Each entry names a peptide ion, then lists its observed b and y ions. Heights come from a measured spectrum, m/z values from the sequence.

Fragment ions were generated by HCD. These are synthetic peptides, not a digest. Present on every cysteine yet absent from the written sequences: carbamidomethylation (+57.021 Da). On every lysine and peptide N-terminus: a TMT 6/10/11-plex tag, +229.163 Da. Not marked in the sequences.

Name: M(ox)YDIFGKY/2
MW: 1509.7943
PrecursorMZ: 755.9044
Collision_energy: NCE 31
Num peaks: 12
377.206 19 b1
539.339 10 y2
540.269 6 b2
596.361 35 y3
655.296 39 b3
665.367 24 b7^2
743.429 55 y4
768.380 17 b4
856.513 100 y5
915.448 8 b5
971.540 30 y6
1134.603 46 y7

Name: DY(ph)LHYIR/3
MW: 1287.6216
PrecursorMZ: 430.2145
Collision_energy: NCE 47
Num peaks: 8
175.119 48 y1
288.203 16 y2
294.666 4 y4^2
345.197 100 b1
451.266 30 y3
588.227 22 b2
588.325 8 y4
701.311 2 b3

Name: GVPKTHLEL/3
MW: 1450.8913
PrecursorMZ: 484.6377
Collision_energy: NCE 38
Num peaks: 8
132.102 5 y1
261.145 2 y2
287.192 3 b1
386.260 15 b2
420.789 34 b4^2
471.313 100 b5^2
539.842 64 b6^2
596.384 3 b7^2

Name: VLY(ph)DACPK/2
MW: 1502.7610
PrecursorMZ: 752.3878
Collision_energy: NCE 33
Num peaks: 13
329.239 71 b1
376.276 13 y1
442.323 25 b2
473.328 100 y2
633.359 17 y3
685.352 11 b3
704.396 75 y4
800.379 56 b4
819.423 12 y5
871.416 16 b5
1031.447 26 b6
1062.453 9 y6
1175.537 24 y7